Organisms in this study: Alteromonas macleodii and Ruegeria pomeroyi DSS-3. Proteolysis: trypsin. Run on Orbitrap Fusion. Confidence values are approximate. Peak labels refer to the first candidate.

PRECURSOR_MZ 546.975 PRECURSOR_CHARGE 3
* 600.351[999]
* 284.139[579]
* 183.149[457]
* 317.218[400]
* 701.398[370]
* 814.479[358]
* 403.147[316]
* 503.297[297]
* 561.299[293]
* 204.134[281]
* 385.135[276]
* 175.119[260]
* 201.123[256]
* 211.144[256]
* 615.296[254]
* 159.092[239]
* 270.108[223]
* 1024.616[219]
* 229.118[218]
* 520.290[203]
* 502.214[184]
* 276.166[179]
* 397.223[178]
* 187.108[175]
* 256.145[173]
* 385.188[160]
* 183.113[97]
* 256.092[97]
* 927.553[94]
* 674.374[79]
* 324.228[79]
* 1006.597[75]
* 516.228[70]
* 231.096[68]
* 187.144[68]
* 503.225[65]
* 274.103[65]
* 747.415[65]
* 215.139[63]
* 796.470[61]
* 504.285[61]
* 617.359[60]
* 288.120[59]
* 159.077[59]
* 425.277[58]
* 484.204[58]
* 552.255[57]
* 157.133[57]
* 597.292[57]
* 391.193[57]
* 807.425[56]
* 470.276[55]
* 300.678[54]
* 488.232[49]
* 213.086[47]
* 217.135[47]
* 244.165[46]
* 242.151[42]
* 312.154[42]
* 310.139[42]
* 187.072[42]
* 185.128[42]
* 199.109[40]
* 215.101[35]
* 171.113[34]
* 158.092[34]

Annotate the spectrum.
204.134 (y2), 317.218 (y3), 503.297 (y4), 600.351 (y5), 300.678 (y5++), 701.398 (y6), 814.479 (y7), 927.553 (y8), 1024.616 (y9), 229.118 (b2), 516.228 (b5), 615.296 (b6), 187.108 (y2-NH3), 796.470 (y7-H2O), 1006.597 (y9-H2O), 597.292 (b6-H2O), 807.425 (b8-H2O), 201.123 (a2), 488.232 (a5), 159.077 (internal-GT), 171.113 (internal-IG), 183.149 (internal-PL-CO), 187.144 (internal-LT-CO), 199.109 (internal-TP), 211.144 (internal-PL), 213.086 (internal-TE-H2O), 215.139 (internal-LT), 231.096 (internal-TE), 256.092 (internal-DGT-H2O), 256.145 (internal-PW-CO), 270.108 (internal-GTE-H2O), 274.103 (internal-DGT), 284.139 (internal-PW), 288.120 (internal-GTE), 324.228 (internal-PLL), 385.188 (internal-TPW), 397.223 (internal-PWI), 403.147 (internal-DGTE), 425.277 (internal-PLLT), 159.092 (Imm-W)

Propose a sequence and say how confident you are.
{"IDGTEVPLLTPWIGK": "99%"}

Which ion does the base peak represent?
Peak at m/z 600.351, assigned y5: the last 5 residues (PWIGK), charge 1+.

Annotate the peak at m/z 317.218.
It is y3 at m/z 317.218: the last 3 residues (IGK), charge 1+.